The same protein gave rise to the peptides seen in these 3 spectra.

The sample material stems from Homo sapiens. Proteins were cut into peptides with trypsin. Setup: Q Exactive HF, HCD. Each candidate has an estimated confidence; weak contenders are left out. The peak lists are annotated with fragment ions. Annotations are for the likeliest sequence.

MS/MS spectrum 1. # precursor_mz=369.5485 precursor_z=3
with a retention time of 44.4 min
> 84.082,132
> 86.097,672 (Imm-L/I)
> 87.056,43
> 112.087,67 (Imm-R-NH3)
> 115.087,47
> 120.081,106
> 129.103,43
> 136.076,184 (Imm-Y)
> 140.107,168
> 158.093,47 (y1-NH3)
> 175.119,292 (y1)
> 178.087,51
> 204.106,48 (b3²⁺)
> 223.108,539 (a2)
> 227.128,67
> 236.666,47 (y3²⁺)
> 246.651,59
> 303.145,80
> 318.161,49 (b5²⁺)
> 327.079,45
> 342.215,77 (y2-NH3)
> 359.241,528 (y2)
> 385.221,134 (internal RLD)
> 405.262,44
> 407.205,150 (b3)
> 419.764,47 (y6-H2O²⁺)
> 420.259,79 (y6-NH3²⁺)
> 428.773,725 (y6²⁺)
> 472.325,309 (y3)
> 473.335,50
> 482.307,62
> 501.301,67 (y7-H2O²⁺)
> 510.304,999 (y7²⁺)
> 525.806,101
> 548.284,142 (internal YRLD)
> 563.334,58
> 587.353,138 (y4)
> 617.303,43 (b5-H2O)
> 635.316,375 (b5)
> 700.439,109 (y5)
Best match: SYRLDIK[Propionyl]R, 90%

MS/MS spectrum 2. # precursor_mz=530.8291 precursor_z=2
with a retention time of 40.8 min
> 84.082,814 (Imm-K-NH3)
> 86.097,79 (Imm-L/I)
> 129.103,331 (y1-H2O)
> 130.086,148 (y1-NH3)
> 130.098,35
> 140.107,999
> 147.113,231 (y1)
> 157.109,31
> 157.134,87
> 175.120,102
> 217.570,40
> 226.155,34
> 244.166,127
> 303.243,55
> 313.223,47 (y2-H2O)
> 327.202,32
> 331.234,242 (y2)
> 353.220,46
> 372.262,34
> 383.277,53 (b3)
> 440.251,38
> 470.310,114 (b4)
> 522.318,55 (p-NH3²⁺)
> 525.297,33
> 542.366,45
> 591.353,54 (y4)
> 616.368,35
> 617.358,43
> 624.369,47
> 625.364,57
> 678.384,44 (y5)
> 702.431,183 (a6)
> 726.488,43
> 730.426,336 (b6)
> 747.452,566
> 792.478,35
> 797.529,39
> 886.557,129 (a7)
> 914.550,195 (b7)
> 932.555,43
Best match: RLISPYK[Propionyl]K, 90%

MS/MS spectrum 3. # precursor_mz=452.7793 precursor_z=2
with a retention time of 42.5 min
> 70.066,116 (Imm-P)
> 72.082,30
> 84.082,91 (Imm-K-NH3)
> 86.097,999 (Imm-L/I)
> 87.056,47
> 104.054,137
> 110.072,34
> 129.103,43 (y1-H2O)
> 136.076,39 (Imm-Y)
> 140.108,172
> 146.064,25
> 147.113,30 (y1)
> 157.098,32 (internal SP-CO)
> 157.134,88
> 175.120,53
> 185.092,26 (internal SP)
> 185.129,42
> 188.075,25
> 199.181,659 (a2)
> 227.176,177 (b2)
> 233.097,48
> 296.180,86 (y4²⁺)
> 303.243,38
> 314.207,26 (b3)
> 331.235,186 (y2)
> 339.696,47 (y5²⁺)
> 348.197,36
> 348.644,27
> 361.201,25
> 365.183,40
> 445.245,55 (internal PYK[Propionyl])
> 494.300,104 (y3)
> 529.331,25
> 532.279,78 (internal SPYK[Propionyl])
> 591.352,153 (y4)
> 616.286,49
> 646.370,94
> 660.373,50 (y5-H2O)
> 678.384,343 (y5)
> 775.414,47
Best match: LISPYK[Propionyl]K, 90%

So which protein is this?
Histone acetyltransferase type B catalytic subunit (HAT1, O14929).

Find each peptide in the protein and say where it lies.
SYRLDIKR (350-357), RLISPYKK (358-365), LISPYKK (359-365).

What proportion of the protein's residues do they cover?
16 of its 419 residues (4%).